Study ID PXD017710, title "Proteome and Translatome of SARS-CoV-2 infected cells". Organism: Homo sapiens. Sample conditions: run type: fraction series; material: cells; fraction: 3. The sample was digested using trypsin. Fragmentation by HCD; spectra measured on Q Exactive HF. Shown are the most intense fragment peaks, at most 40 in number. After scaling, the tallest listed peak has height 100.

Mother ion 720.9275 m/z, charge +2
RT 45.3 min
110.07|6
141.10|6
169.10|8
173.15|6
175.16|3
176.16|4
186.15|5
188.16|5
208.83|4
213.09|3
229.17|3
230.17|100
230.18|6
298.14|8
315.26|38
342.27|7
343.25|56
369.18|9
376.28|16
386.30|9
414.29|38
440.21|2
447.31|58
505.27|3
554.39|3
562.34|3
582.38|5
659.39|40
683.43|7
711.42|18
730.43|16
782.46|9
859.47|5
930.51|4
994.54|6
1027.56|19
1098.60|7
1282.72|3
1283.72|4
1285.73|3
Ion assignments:
int AP-CO 141.10
int AP 169.10
int PD 213.09
tag ion 230.17
int PAE 298.14
a1 315.26
b1 343.25
int APAE 369.18
y1 376.28
a2 386.30
b2 414.29
y2 447.31
y8-H2O(2+) 505.27
a4 554.39
y3 562.34
b4 582.38
y4 659.39
a5 683.43
b5 711.42
y5 730.43
b6 782.46
y6 859.47
y7 930.51
b8 994.54
y8 1027.56
y9 1098.60
Possible peptides:
1. (+229.16)-IAPAEAPDAK(+229.16), 99%
Monoisotopic mass: 1439.8390 Da
Intensity explained: 89%
Protein: Insulin-like growth factor 2 mRNA-binding protein 3 (IGF2BP3, O00425)
Position in protein: 441-450
Protein's organism: Homo sapiens
Neutral mass: 1439.840 Da
Residues whose order the peaks leave open: none